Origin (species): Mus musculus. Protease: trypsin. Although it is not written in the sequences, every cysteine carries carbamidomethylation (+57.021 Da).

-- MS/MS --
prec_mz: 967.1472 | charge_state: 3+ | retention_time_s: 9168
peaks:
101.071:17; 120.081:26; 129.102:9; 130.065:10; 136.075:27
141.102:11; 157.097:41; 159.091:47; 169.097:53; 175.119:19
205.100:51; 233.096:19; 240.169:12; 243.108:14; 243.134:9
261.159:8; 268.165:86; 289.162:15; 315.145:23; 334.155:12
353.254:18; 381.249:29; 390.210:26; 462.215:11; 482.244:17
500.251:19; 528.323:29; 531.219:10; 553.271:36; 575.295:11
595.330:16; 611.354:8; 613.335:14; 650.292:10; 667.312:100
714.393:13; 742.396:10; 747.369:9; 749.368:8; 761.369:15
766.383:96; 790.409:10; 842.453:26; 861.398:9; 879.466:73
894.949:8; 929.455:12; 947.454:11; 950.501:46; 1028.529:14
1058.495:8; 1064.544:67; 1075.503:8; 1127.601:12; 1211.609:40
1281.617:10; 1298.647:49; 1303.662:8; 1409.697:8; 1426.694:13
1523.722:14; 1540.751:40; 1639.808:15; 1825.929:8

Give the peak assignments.
175.119,y1+ +R
289.162,y2+ +N
390.210,y3+ +T
553.271,y4+ +Y
667.312,y5+ +N
766.383,y6+ +V
879.466,y7+ +L
950.501,y8+ +A
1064.544,y9+ +N
1211.609,y10+ +F
1298.647,y11+ +S
1426.694,y12+ +Q
1540.751,y13+ +N
1639.808,y14+ +V
233.096,b2+ +TM
500.251,b5+ +PAV
613.335,b6+ +I
650.292,y5-NH3+
1281.617,y11-NH3+
1409.697,y12-NH3+
1523.722,y13-NH3+
482.244,b5-H2O+
595.330,b6-H2O+
742.396,b7-H2O+
205.100,a2+
141.102,internal-PA-CO
169.097,internal-PA
243.108,internal-NQ
261.159,internal-IF
268.165,internal-PAV
315.145,internal-WQ
334.155,internal-FW
381.249,internal-PAVI
462.215,internal-FWQ
575.295,internal-IFWQ
714.393,internal-PAVIFW
101.071,imm Q
120.081,imm F
136.075,imm Y
159.091,imm W

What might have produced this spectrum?
TMPAVIFWQWVNQSFNALVNYTNR, 0.99